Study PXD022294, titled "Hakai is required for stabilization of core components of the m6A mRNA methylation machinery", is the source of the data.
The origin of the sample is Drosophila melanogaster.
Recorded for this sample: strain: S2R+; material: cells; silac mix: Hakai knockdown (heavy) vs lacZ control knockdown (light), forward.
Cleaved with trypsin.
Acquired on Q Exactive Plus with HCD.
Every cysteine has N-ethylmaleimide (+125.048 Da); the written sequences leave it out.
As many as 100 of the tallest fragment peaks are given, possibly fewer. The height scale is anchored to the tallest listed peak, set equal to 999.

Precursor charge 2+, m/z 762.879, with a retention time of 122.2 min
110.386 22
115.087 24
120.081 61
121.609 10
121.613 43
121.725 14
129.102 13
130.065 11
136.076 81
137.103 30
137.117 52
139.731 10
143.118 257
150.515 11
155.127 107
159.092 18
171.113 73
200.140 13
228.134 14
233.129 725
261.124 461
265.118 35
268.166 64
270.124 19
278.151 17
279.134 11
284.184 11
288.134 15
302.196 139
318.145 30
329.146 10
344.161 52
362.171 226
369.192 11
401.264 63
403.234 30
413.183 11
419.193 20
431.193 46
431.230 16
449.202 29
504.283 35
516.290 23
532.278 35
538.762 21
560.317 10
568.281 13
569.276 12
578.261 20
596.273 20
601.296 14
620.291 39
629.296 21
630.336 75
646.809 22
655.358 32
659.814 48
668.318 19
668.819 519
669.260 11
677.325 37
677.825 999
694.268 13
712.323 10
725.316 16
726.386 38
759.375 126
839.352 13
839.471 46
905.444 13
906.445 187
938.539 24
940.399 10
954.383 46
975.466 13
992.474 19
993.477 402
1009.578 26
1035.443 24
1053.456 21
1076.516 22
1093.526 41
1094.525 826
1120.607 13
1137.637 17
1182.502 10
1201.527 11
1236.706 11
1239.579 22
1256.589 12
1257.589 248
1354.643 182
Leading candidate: GLPYTSFENDVFK[Label:13C(6)15N(2)]
Conf.: 0.99
Modifications: a heavy SILAC label on K13
Formula: C65[13C]6H101N13[15N]2O22
Monoisotopic mass: 1523.7388 Da
Explained intensity: 86%
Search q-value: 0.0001
Protein match: Glorund, isoform D (glo, A0ACD4DAT6)
Protein's organism: Drosophila melanogaster
Measured neutral mass: 1523.743 Da
Interpreted peaks: y1 +K[Label:13C(6)15N(2)] at 155.127, y2 +F at 302.196, y3 +V at 401.264, y4 +D at 516.290, y5 +N at 630.336, y6 +E at 759.375, y7 +F at 906.445, y8 +S at 993.477, y9 +T at 1094.525, y10 +Y at 1257.589, y10(2+) at 629.296, y11 +P at 1354.643, y11(2+) at 677.825, b2 +GL at 171.113, b3 +P at 268.166, b4 +Y at 431.230, b5 +T at 532.278, y1-18 at 137.117, y2-18 at 284.184, y8-18 at 975.466, y9-18 at 1076.516, y9-18(2+) at 538.762, y10-18 at 1239.579, y10-18(2+) at 620.291, y11-18(2+) at 668.819, b6-18 at 601.296, a2 at 143.118, a4 at 403.234, a5 at 504.283, internal PY-28 at 233.129, internal PY at 261.124, internal YT at 265.118, internal NDV at 329.146, internal PYT-18 at 344.161, internal PYT at 362.171, internal PYTS at 449.202, internal PYTSF at 596.273, internal PYTSFE at 725.316, imm F at 120.081, imm Y at 136.076